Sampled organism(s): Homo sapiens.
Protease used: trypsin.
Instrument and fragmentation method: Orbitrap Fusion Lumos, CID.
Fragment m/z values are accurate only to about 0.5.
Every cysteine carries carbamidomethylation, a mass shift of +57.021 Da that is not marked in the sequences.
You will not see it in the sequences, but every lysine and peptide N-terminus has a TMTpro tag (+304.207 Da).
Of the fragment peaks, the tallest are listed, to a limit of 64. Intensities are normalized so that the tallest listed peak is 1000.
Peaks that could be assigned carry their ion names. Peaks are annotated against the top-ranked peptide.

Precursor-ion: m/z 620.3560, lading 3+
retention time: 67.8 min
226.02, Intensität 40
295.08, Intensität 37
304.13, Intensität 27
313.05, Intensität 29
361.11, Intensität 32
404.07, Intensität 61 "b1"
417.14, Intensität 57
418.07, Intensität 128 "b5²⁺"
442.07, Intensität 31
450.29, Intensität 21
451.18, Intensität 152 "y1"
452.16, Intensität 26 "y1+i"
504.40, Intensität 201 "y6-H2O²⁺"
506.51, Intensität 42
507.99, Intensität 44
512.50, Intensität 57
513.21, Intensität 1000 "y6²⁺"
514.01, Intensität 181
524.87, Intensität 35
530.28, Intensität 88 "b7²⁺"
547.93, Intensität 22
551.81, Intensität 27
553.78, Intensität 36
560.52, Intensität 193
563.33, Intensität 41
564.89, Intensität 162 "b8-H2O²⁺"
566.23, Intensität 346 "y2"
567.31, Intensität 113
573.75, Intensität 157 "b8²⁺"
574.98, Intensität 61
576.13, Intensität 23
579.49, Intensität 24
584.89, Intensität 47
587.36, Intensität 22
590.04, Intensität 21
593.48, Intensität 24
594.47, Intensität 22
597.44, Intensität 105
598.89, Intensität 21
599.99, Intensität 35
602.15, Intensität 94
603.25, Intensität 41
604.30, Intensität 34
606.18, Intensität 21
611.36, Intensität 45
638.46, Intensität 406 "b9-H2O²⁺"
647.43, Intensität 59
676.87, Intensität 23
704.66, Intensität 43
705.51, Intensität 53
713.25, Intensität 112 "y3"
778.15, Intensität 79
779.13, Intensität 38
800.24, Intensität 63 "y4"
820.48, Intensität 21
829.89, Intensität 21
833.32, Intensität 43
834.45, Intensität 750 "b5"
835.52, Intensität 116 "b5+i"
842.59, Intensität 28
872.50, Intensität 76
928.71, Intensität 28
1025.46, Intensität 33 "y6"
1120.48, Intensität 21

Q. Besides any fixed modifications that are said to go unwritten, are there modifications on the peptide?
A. No modification to report.

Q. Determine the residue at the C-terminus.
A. Lysine (K)

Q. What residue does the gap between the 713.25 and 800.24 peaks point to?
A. The interval measures 86.99 and matches serine (S), residue mass 87.03.

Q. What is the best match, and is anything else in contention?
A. VYGPLPQSFDK
Match confidence: 99%
Other contenders: none

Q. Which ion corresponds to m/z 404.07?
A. What appears at m/z 404.07 is b1, namely the first residue (V), charge 1+.

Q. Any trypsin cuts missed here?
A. No missed cleavages.

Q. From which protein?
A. Cytochrome c oxidase subunit 4 isoform 1, mitochondrial (COX4I1, P13073), residues 125 to 135.

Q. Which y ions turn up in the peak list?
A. y1, y2, y3, y4 and y6.